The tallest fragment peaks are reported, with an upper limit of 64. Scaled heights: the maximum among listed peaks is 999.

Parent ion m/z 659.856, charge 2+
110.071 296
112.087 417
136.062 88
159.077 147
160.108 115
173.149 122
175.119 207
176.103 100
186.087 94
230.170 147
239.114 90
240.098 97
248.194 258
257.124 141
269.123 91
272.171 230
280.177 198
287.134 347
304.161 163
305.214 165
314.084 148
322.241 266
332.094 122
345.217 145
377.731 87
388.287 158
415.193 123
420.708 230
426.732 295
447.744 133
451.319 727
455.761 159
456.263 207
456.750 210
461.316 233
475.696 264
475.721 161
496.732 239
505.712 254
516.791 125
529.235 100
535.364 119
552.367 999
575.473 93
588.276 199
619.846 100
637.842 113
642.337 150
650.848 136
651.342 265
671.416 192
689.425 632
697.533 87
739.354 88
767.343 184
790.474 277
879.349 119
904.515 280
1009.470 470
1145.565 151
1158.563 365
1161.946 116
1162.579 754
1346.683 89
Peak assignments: 451.32 is y1, 552.37 is y2, 689.43 is y3, 790.47 is y4, 904.52 is y5, 516.79 is y6(2+), 159.08 is b2, 287.13 is b3, 415.19 is b4, 529.24 is b5, 767.34 is b7, 671.42 is y3-H2O, 269.12 is b3-H2O, 650.85 is precursor-H2O(2+), 651.34 is precursor-NH3(2+), 110.07 is Imm-H, 305.21 is tag ion
Candidates, best first:
1. TGQQNTHTK(tmtpro): 0.99
Elemental formula: C48[13C]7H92N16[15N]2O19
Cleavages seen: 7 of 8
Protein: Neurofibromin (Nf1, P97526)
Residues: 25-33

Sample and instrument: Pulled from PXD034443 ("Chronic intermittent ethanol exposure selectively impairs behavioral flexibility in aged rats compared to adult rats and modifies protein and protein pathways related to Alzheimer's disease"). Sample from Rattus norvegicus. Recorded for this sample: material: hippocampus; time: aged (70 weeks old at start); extract: phosphopeptide enrichment; tmt mix: ethanol gavage and water gavage rats; fraction: 5. Protein cleavage by trypsin. Spectra from Q Exactive HF.